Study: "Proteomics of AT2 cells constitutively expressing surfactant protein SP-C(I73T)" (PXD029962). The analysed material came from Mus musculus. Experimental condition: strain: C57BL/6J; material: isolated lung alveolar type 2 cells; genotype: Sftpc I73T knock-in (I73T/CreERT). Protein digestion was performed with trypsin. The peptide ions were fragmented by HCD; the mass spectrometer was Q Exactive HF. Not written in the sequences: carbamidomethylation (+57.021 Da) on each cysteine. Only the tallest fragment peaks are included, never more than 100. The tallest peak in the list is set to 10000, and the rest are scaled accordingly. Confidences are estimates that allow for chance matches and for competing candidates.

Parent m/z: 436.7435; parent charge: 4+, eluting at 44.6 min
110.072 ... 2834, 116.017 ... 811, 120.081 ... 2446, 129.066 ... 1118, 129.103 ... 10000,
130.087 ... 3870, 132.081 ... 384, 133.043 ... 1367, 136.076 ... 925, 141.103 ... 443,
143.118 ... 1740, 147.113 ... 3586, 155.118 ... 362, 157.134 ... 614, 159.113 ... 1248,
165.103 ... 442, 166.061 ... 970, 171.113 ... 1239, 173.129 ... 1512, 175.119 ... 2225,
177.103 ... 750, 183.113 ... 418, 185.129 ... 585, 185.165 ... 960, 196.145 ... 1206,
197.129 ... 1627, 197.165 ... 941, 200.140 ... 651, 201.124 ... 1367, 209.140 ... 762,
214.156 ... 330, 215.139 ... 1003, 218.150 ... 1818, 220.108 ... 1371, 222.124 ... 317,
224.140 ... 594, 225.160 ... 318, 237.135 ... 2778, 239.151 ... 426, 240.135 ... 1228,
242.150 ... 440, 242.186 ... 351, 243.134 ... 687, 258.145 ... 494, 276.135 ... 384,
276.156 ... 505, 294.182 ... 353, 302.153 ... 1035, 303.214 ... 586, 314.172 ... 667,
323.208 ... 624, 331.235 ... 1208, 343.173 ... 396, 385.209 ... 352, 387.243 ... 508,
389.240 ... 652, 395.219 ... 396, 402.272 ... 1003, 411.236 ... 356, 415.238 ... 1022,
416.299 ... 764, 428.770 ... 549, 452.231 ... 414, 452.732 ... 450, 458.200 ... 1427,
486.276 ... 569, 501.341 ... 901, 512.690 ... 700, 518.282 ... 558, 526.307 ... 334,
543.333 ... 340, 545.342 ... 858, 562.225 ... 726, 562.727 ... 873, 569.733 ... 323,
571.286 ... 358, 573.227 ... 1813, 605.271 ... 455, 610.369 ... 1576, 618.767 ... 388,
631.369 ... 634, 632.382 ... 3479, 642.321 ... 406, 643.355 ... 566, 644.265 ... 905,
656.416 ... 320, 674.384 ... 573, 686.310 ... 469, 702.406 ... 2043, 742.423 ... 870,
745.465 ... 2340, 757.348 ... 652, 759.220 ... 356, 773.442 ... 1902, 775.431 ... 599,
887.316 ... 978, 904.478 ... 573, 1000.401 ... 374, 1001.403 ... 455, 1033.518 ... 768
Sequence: QIVLEKEETEELKR (0.90)
Modifications: none
Mass error: +2.0 ppm
Explained intensity: 9%
Bond coverage: 9 of 13
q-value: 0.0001
Protein match: X-ray repair cross-complementing protein 6 (Xrcc6, P23475)
Location: 324-337
Species: Mus musculus
Residues whose order the peaks leave open: Q1-I2, V3-K6
Ion assignments: 175.119 [y_1]; 200.140 [y_3-NH3(2+)]; 214.156 [a_2]; 224.140 [b_2-H2O]; 242.150 [b_2]; 303.214 [y_2]; 323.208 [b_3-H2O]; 416.299 [y_3]; 545.342 [y_4]; 674.384 [y_5]; 775.431 [y_6]; 904.478 [y_7]; 1033.518 [y_8]
Another precursor seems to contribute: KLMVALAK, 2+, precursor 437.28. Ions: 147.113 [y_1]; 218.150 [y_2]; 242.186 [b_2]; 331.235 [y_3]; 402.272 [y_4]; 501.341 [y_5]; 543.333 [b_5]; 632.382 [y_6]; 656.416 [b_6]; 745.465 [y_7]